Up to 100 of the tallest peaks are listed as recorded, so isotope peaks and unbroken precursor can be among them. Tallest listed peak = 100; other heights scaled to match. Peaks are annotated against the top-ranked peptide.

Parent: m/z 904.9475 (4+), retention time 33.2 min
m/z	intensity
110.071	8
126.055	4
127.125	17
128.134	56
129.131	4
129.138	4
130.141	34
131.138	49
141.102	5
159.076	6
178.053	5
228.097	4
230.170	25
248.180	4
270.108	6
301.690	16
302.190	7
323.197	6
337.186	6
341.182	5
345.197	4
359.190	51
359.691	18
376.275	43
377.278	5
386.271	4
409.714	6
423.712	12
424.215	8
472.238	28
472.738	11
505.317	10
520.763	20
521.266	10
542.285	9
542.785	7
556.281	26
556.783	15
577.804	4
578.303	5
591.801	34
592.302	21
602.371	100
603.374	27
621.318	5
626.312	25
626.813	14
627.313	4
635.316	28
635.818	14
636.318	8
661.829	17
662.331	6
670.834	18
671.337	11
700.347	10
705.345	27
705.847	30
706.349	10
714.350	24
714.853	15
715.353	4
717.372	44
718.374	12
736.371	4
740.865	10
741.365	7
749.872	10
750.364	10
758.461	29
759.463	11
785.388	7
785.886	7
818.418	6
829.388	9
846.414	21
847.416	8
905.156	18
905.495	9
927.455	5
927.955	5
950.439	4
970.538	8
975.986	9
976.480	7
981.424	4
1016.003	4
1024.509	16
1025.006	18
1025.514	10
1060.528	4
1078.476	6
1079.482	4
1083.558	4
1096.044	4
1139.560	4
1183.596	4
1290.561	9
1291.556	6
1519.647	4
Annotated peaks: [(376.275, "y1 +K(+229.16)"), (505.317, "y2 +E"), (602.371, "y3 +P"), (301.690, "y3^2"), (758.461, "y5 +GV"), (970.538, "y7 +PD"), (927.455, "y14^2"), (975.986, "y15^2 +P"), (1024.509, "y16^2 +P"), (386.271, "b1 +(+229.16)-R"), (717.372, "b4 +SED"), (359.190, "b4^2"), (846.414, "b5 +E"), (423.712, "b5^2"), (472.238, "b6^2 +P"), (520.763, "b7^2 +P"), (556.281, "b8^2 +A"), (591.801, "b9^2 +A"), (635.316, "b10^2 +S"), (670.834, "b11^2 +A"), (714.350, "b12^2 +S"), (749.872, "b13^2 +A"), (785.388, "b14^2 +A"), (1016.003, "y16-NH3^2"), (700.347, "b4-NH3"), (829.388, "b5-NH3"), (626.312, "b10-H2O^2"), (661.829, "b11-H2O^2"), (705.345, "b12-H2O^2"), (740.865, "b13-H2O^2"), (818.418, "a5"), (159.076, "int. AS"), (270.108, "int. PDG"), (337.186, "int. PPAA"), (230.170, "tag ion"), (127.125, "reporter"), (128.134, "reporter"), (129.131, "reporter"), (129.138, "reporter"), (130.141, "reporter"), (131.138, "reporter"), (302.190, "y3^2 isotope"), (359.691, "b4^2 isotope"), (377.278, "y1 isotope"), (424.215, "b5^2 isotope"), (472.738, "b6^2 isotope"), (521.266, "b7^2 isotope"), (556.783, "b8^2 isotope"), (592.302, "b9^2 isotope"), (603.374, "y3 isotope"), (626.813, "b10-H2O^2 isotope"), (627.313, "b10-H2O^2 2nd isotope"), (635.818, "b10^2 isotope"), (636.318, "b10^2 2nd isotope"), (662.331, "b11-H2O^2 isotope"), (671.337, "b11^2 isotope"), (705.847, "b12-H2O^2 isotope"), (706.349, "b12-H2O^2 2nd isotope"), (714.853, "b12^2 isotope"), (715.353, "b12^2 2nd isotope"), (718.374, "b4 isotope"), (741.365, "b13-H2O^2 isotope"), (759.463, "y5 isotope"), (785.886, "b14^2 isotope"), (847.416, "b5 isotope"), (927.955, "y14^2 isotope"), (976.480, "y15^2 isotope"), (1025.006, "y16^2 isotope"), (1025.514, "y16^2 2nd isotope")]
Hits:
- (+229.16)-RSEDEPPAASASAAPPPQRDEEEPDGVPEK(+229.16)	confident, 99%
PTMs: a TMT 6/10/11-plex tag on the N-terminus and a TMT 6/10/11-plex tag on K30
Molecular formula: C147[13C]8H244N40[15N]2O57
Calculated monoisotopic mass: 3615.7695 Da
Precursor mass error: -2.4 ppm
Explained intensity: 87%
Cleavages seen: 19 of 29
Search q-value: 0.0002
Protein: PRKC apoptosis WT1 regulator protein (PAWR, Q96IZ0)
Location: 107-136
Residues the ladder does not order: S2-D4, P17-E23, P24-D25, G26-V27

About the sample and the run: For digestion, trypsin was used.